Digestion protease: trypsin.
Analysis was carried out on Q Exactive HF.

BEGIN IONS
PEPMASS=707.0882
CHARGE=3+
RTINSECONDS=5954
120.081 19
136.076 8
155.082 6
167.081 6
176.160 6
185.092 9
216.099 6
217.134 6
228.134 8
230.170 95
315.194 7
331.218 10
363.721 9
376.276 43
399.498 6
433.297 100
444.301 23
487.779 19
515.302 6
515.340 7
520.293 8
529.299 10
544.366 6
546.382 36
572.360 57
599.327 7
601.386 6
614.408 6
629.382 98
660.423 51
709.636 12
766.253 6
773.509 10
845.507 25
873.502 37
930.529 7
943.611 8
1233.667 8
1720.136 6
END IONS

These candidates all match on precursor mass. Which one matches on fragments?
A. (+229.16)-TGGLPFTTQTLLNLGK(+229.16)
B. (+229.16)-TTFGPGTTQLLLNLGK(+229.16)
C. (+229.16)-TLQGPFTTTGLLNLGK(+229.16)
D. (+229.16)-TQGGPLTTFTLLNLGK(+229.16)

C, that is, (+229.16)-TLQGPFTTTGLLNLGK(+229.16). b and y ions matched in the spectrum: 7 for A, 7 for B, 12 for C and 7 for D.

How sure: very high
Fragment ions:
  376.276 y1
  433.297 y2
  546.382 y3
  660.423 y4
  773.509 y5
  943.611 y7
  331.218 b1
  444.301 b2
  572.360 b3
  629.382 b4
  873.502 b6
  1233.667 b10
  544.366 a3
  601.386 a4
  845.507 a6
  155.082 internal GP
  228.134 internal LN
  120.081 imm(F)
  230.170 tag ion